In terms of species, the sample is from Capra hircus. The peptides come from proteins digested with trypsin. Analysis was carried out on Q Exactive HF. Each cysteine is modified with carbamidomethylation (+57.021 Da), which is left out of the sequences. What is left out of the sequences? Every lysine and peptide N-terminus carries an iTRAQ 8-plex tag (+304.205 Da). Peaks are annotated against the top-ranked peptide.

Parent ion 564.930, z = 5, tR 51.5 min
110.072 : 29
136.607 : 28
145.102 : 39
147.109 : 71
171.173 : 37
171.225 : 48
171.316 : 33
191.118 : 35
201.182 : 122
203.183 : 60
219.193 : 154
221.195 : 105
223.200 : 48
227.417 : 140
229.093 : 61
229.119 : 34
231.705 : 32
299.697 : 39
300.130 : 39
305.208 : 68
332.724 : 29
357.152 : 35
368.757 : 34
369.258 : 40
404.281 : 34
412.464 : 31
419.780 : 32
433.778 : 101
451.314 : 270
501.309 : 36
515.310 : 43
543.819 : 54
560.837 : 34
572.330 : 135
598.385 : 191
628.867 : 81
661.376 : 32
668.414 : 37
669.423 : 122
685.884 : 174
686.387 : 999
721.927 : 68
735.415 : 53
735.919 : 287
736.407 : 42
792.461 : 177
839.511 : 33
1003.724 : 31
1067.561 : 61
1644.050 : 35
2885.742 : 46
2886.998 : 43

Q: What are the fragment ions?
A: b7(2+) at 686.387, b8(2+) at 735.919, y1 at 451.314, y2 at 598.385, b9(2+) at 792.461, b5(2+) at 572.330, y3 at 669.423, b2(2+) at 433.778, b6(2+) at 628.867, intact tag at 305.208, int. NN at 229.093, b4(2+) at 543.819, b3(2+) at 515.310, b1(2+) at 369.258, y2(2+) at 299.697, int. NNA at 300.130, int. NNAG at 357.152, int. LD at 229.119

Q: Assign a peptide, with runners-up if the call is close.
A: KEYGGLDVLVNNAGIAFK
Estimated probability: 0.99

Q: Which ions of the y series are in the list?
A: y1, y2 and y3.

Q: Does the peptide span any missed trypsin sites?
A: 1, namely after K1.